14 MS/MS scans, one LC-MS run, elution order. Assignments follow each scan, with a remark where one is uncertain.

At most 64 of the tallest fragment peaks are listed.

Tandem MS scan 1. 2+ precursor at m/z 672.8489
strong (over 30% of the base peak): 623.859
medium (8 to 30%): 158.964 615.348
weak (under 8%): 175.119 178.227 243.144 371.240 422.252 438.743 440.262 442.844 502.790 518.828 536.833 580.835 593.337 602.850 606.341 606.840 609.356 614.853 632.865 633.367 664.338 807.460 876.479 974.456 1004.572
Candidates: unidentified
Neutral mass: 1343.683 Da

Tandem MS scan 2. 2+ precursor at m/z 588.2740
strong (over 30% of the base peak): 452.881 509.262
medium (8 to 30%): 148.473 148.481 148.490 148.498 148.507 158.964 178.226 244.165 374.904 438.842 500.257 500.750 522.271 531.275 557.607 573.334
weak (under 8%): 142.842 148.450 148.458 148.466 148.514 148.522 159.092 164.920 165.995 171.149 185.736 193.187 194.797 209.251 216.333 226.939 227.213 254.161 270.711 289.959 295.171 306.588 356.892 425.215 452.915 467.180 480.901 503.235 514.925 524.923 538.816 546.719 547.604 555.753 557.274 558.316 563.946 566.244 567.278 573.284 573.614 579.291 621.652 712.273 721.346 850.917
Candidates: not identified
Neutral mass: 1174.533 Da

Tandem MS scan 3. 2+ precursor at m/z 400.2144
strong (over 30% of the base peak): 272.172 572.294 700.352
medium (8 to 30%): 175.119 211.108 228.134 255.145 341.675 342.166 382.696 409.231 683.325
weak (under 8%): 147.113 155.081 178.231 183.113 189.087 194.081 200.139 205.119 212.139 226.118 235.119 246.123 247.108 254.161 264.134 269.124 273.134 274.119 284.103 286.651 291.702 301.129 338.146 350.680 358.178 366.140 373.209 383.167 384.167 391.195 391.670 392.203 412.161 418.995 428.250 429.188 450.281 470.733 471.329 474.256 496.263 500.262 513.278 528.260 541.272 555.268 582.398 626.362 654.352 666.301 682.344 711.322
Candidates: unassigned
Neutral mass: 798.414 Da

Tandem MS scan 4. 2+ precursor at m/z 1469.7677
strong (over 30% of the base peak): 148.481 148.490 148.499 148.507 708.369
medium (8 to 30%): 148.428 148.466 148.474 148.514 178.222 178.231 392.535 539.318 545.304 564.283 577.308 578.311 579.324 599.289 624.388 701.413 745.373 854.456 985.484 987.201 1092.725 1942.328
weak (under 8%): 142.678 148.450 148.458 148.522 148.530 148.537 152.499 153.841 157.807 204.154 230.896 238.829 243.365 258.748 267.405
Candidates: no peptide assigned
Neutral mass: 2937.521 Da

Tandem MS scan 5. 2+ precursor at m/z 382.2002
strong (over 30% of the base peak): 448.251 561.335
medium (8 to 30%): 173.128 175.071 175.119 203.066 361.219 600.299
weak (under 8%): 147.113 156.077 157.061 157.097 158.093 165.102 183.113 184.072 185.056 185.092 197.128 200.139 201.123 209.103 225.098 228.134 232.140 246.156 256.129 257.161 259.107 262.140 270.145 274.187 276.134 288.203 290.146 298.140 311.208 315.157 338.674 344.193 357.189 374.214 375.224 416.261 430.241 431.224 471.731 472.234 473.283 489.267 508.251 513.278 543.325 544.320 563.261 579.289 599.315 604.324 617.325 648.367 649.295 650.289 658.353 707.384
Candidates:
- DSISSVR, 98%
Error: -1.7 ppm
Neutral mass: 762.386 Da
Matched peaks:
158.093 → y1-17
173.128 → internal SI-28
175.071 → a2
175.119 → y1
183.113 → internal SI-18
185.056 → b2-18
201.123 → internal SI
203.066 → b2
257.161 → y2-17
274.187 → y2
298.140 → b3-18
344.193 → y3-17
361.219 → y3
430.241 → y4-18
431.224 → y4-17
448.251 → y4
543.325 → y5-18
561.335 → y5
648.367 → y6

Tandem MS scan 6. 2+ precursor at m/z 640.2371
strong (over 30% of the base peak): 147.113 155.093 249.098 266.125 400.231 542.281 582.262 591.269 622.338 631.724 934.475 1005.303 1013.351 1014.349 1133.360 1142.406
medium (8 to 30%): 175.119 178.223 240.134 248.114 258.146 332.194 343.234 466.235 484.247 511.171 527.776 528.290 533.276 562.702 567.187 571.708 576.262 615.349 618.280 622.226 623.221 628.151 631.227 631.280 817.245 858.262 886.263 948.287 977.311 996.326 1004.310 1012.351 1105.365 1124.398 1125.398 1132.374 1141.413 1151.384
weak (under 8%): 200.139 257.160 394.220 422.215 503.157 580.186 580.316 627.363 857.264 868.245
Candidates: no reliable match
Neutral mass: 1278.460 Da

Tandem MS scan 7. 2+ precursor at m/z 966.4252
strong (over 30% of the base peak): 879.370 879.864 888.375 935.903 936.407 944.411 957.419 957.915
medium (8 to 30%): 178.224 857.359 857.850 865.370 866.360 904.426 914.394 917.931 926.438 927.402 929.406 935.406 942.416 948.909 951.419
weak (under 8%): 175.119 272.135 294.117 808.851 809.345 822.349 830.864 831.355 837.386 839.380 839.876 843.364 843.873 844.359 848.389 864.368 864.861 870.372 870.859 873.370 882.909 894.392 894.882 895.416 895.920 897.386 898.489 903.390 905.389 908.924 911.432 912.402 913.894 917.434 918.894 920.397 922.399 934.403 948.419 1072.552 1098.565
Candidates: no peptide assigned
Neutral mass: 1930.836 Da

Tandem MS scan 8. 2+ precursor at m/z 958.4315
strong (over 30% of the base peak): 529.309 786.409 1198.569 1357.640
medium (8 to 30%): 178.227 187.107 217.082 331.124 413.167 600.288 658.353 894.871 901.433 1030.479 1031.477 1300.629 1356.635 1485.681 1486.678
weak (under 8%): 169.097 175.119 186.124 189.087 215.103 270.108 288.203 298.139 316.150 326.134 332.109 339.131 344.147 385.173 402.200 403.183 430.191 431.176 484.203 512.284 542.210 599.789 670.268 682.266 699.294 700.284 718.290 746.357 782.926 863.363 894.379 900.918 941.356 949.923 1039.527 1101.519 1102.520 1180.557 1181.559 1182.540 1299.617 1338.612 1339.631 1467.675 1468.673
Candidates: no reliable match
Neutral mass: 1914.848 Da

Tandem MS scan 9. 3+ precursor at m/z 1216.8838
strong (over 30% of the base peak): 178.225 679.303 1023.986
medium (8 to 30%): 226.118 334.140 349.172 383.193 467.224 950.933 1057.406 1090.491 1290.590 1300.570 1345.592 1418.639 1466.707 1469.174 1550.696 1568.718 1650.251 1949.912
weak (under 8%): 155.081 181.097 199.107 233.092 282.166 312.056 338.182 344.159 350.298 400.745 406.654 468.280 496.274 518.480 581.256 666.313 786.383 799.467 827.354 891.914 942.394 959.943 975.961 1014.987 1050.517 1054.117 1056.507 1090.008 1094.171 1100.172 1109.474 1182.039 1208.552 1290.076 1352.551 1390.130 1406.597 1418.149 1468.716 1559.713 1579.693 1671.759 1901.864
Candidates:
- YSTPTYTGAQSEGQMPPAAEDTVTDRVEMSVSDK, 90%
Error: +1.4 ppm
Neutral mass: 3647.630 Da
Matched peaks:
233.092 → b2-18
334.140 → b3-18
344.159 → internal GAQS
349.172 → y3
581.256 → internal PPAAED
666.313 → y6
1014.987 → y19-18(2+)
1023.986 → y19(2+)
1050.517 → y9
1182.039 → y22(2+)
1290.076 → y24(2+)
1345.592 → y25-17(2+)
1418.149 → y27(2+)
1418.639 → b27-18(2+)
1466.707 → y13
1949.912 → y18

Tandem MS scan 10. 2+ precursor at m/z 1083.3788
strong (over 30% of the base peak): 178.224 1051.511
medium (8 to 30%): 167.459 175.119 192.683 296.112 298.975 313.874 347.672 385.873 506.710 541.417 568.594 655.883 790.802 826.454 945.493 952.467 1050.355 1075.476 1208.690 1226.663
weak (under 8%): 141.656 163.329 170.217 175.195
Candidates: unidentified
Neutral mass: 2164.743 Da

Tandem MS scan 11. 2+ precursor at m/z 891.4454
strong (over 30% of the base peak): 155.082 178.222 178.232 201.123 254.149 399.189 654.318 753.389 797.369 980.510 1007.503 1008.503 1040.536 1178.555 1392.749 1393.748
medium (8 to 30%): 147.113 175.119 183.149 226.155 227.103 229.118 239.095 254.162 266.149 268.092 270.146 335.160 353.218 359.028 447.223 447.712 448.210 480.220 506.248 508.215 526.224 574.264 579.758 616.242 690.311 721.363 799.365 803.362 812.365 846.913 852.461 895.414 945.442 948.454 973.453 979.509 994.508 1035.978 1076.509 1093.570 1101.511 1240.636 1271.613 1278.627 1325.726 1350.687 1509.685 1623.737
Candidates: unknown
Neutral mass: 1780.876 Da

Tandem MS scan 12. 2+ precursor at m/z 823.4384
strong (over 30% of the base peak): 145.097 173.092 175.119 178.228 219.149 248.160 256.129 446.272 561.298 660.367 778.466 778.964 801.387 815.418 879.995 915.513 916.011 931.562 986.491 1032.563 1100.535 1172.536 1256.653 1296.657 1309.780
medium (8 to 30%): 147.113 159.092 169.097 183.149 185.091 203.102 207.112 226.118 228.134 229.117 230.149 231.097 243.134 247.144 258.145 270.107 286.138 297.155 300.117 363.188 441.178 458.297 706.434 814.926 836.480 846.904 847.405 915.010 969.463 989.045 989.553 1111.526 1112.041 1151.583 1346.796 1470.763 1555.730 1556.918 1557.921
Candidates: no reliable match
Neutral mass: 1644.862 Da
Several fragments fit a peptide of similar m/z: FVDGLMIHSGDPVNYYVDTAVR, 3+, precursor 823.40. Ions: y1 175.119, b2 247.144, y4 446.272, y5 561.298, y6 660.367, y8 986.491, y9 1100.535, b11 1172.536, y11 1296.657, y14 1555.730

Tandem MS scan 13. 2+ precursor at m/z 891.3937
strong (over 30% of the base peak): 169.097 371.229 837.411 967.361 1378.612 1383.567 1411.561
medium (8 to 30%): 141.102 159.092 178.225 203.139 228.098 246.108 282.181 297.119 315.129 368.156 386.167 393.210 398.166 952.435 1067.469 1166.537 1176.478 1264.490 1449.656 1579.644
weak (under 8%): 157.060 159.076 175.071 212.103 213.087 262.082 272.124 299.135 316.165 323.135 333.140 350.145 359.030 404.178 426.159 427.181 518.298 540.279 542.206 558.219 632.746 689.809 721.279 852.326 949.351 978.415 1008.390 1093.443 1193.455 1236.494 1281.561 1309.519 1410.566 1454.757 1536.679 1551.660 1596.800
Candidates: unassigned
Neutral mass: 1780.773 Da

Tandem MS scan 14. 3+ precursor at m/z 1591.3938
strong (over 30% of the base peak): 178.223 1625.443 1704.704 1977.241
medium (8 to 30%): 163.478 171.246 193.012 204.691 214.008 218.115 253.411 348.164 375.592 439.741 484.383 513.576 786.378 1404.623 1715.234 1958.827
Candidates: none found
Neutral mass: 4771.160 Da

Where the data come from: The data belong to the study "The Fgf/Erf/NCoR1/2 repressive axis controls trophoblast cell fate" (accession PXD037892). The sample was prepared from Mus musculus. The study asks how Fgf/Erk signalling inhibition in mouse trophoblast stem cells turns the repressor Erf into a partner of the NCoR1/2 co-repressor complex to drive differentiation. Flag-tagged Erf or Tbl1x was pulled down from nuclear extracts of PD0325901-treated cells and interactors were identified by mass spectrometry. These two runs are Tbl1x-3xFlag pull-downs after PD treatment. Experimental condition: strain: TSGFP trophoblast stem cell line; material: trophoblast stem cells; genotype: Tbl1x-3xFlag overexpression; treatment: PD0325901; dose: 3 µM; extract: anti-FLAG co-immunoprecipitation of nuclear extract, on-bead digest; method: Orbitrap Fusion Lumos. Enzymatic digestion was performed using trypsin. How were the ions fragmented? By HCD.